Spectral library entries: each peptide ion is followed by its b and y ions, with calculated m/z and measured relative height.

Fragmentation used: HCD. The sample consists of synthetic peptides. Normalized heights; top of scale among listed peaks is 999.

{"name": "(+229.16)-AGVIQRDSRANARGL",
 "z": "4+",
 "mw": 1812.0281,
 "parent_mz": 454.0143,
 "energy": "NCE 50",
 "ions": [[132.102, 110, "y(1)"], [189.123, 70, "y(2)"], [301.174, 10, "y(6) 2+"], [301.207, 320, "b(1)"], [345.224, 30, "y(3)"], [358.229, 999, "b(2)"], [379.225, 10, "y(7) 2+"], [416.262, 80, "y(4)"], [422.741, 140, "y(8) 2+"], [427.774, 20, "b(6) 2+"], [457.297, 470, "b(3)"], [480.254, 10, "y(9) 2+"], [485.288, 40, "b(7) 2+"], [530.305, 70, "y(5)"], [570.381, 70, "b(4)"], [601.342, 120, "y(6)"], [642.373, 10, "b(10) 2+"], [698.440, 20, "b(5)"]]}

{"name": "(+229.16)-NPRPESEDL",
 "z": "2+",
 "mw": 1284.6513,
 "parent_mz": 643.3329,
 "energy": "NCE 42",
 "ions": [[132.102, 150, "y(1)"], [247.129, 150, "y(2)"], [344.213, 999, "b(1)"], [412.235, 300, "b(5) 2+"], [441.266, 60, "b(2)"], [455.751, 90, "b(6) 2+"], [520.272, 230, "b(7) 2+"], [577.786, 679, "b(8) 2+"], [597.367, 90, "b(3)"], [689.299, 190, "y(6)"], [942.453, 310, "y(8)"]]}

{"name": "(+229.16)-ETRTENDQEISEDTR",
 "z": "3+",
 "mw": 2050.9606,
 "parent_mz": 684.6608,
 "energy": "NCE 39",
 "ions": [[175.119, 220, "y(1)"], [276.167, 999, "y(2)"], [308.684, 30, "b(3) 2+"], [359.213, 80, "b(1)"], [391.194, 50, "y(3)"], [423.730, 50, "b(5) 2+"], [460.260, 40, "b(2)"], [480.751, 50, "b(6) 2+"], [520.236, 20, "y(4)"], [538.265, 450, "b(7) 2+"], [602.294, 100, "b(8) 2+"], [607.268, 100, "y(5)"], [666.815, 240, "b(9) 2+"], [720.352, 80, "y(6)"], [723.357, 60, "b(10) 2+"], [766.873, 30, "b(11) 2+"], [831.394, 40, "b(12) 2+"], [847.385, 30, "y(14) 2+"], [849.395, 60, "y(7)"], [888.908, 100, "b(13) 2+"], [939.432, 10, "b(14) 2+"], [977.453, 80, "y(8)"], [1075.522, 50, "b(7)"], [1092.480, 30, "y(9)"], [1206.523, 20, "y(10)"], [1332.623, 40, "b(9)"], [1436.614, 10, "y(12)"]]}

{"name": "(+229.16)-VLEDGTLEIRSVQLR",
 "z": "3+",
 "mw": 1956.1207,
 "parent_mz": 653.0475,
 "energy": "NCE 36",
 "ions": [[175.119, 599, "y(1)"], [329.239, 266, "b(1)"], [436.277, 799, "y(7) 2+"], [442.323, 133, "b(2)"], [515.330, 67, "y(4)"], [571.365, 200, "b(3)"], [602.362, 266, "y(5)"], [636.375, 999, "y(11) 2+"], [686.392, 466, "b(4)"], [693.889, 133, "y(12) 2+"], [743.414, 200, "b(5)"], [758.410, 67, "y(13) 2+"], [771.440, 133, "b(12) 2+"], [814.952, 333, "y(14) 2+"], [835.470, 400, "b(13) 2+"], [844.461, 400, "b(6)"], [892.012, 200, "b(14) 2+"], [957.545, 133, "b(7)"], [1086.588, 333, "b(8)"]]}

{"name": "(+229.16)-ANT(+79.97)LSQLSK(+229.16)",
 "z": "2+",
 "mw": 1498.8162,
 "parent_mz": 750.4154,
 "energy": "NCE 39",
 "ions": [[301.207, 929, "b(1)"], [376.276, 999, "y(1)"], [415.250, 869, "b(2)"], [463.308, 979, "y(2)"], [576.392, 649, "y(3)"], [704.450, 380, "y(4)"], [791.482, 809, "y(5)"], [904.567, 639, "y(6)"]]}

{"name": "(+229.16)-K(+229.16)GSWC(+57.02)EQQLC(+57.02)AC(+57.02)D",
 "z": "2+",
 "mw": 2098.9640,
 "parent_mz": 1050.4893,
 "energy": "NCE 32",
 "ions": [[294.075, 260, "y(2)"], [365.113, 60, "y(3)"], [525.143, 90, "y(4)"], [587.428, 110, "b(1)"], [603.821, 180, "b(6) 2+"], [638.227, 50, "y(5)"], [644.450, 30, "b(2)"], [667.850, 360, "b(7) 2+"], [731.879, 999, "b(8) 2+"], [788.421, 490, "b(9) 2+"], [868.437, 400, "b(10) 2+"], [903.955, 170, "b(11) 2+"], [917.561, 60, "b(4)"], [983.971, 90, "b(12) 2+"], [1077.592, 60, "b(5)"], [1206.634, 120, "b(6)"], [1334.693, 120, "b(7)"], [1462.751, 120, "b(8)"], [1575.835, 50, "b(9)"]]}

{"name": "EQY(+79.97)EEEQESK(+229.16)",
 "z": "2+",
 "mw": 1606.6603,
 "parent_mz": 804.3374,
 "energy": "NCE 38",
 "ions": [[258.108, 190, "b(2)"], [376.276, 909, "y(1)"], [463.308, 999, "y(2)"], [592.350, 709, "y(3)"], [720.409, 490, "y(4)"], [849.452, 519, "y(5)"], [978.494, 390, "y(6)"], [1107.537, 220, "y(7)"]]}

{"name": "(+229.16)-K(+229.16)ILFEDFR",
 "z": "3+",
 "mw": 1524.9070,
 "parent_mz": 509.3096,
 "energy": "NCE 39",
 "ions": [[175.119, 120, "y(1)"], [294.218, 80, "b(1) 2+"], [322.187, 999, "y(2)"], [350.760, 100, "b(2) 2+"], [407.302, 150, "b(3) 2+"], [437.214, 20, "y(3)"], [480.836, 80, "b(4) 2+"], [545.357, 100, "b(5) 2+"], [587.428, 20, "b(1)"], [602.871, 799, "b(6) 2+"], [676.405, 20, "b(7) 2+"], [713.325, 30, "y(5)"], [826.409, 30, "y(6)"], [939.493, 20, "y(7)"]]}

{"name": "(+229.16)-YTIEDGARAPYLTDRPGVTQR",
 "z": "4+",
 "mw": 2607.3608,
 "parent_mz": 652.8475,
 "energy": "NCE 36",
 "ions": [[175.119, 60, "y(1)"], [329.188, 20, "y(6) 2+"], [393.234, 20, "b(1)"], [407.238, 100, "y(7) 2+"], [494.281, 30, "b(2)"], [560.315, 20, "y(5)"], [568.301, 40, "b(8) 2+"], [586.652, 290, "y(16) 3+"], [603.819, 20, "b(9) 2+"], [607.365, 40, "b(3)"], [624.994, 70, "y(17) 3+"], [651.341, 30, "b(15) 3+"], [653.349, 999, "y(11) 2+"], [657.368, 110, "y(6)"], [701.875, 60, "y(12) 2+"], [733.878, 40, "b(11) 2+"], [735.722, 10, "b(18) 3+"], [736.408, 60, "b(4)"], [737.394, 60, "y(13) 2+"], [739.385, 20, "y(20) 3+"], [769.404, 20, "b(19) 3+"], [790.420, 20, "b(12) 2+"], [812.090, 30, "b(20) 3+"], [840.943, 10, "b(13) 2+"], [851.435, 160, "b(5)"], [898.457, 50, "b(14) 2+"], [908.456, 10, "b(6)"], [928.496, 10, "y(8)"]]}

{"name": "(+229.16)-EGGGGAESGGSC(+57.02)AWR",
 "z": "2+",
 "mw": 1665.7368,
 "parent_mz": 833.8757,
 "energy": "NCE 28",
 "ions": [[175.119, 749, "y(1)"], [359.213, 719, "b(1)"], [361.198, 100, "y(2)"], [416.234, 200, "b(2)"], [432.235, 130, "y(3)"], [473.256, 170, "b(3)"], [530.277, 150, "b(4)"], [587.299, 210, "b(5)"], [592.266, 70, "y(4)"], [658.336, 340, "b(6)"], [679.298, 50, "y(5)"], [736.320, 70, "y(6)"], [787.378, 679, "b(7)"], [793.341, 190, "y(7)"], [874.410, 280, "b(8)"], [880.373, 629, "y(8)"], [931.432, 160, "b(9)"], [988.453, 190, "b(10)"], [1009.416, 170, "y(9)"], [1075.485, 230, "b(11)"], [1080.453, 90, "y(10)"], [1137.474, 130, "y(11)"], [1194.496, 160, "y(12)"], [1235.516, 290, "b(12)"], [1251.517, 240, "y(13)"], [1306.553, 430, "b(13)"], [1308.539, 999, "y(14)"], [1492.632, 290, "b(14)"]]}

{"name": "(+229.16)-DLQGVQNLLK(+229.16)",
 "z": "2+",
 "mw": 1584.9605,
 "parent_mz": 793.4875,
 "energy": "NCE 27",
 "ions": [[345.197, 579, "b(1)"], [376.276, 999, "y(1)"], [458.281, 480, "b(2)"], [489.360, 470, "y(2)"], [586.340, 659, "b(3)"], [602.444, 160, "y(3)"], [643.361, 270, "b(4)"], [716.487, 350, "y(4)"], [742.430, 480, "b(5)"], [844.545, 579, "y(5)"], [870.488, 280, "b(6)"], [943.614, 120, "y(6)"], [984.531, 270, "b(7)"], [1000.635, 629, "y(7)"], [1097.615, 450, "b(8)"], [1128.694, 370, "y(8)"], [1210.699, 589, "b(9)"], [1241.778, 360, "y(9)"]]}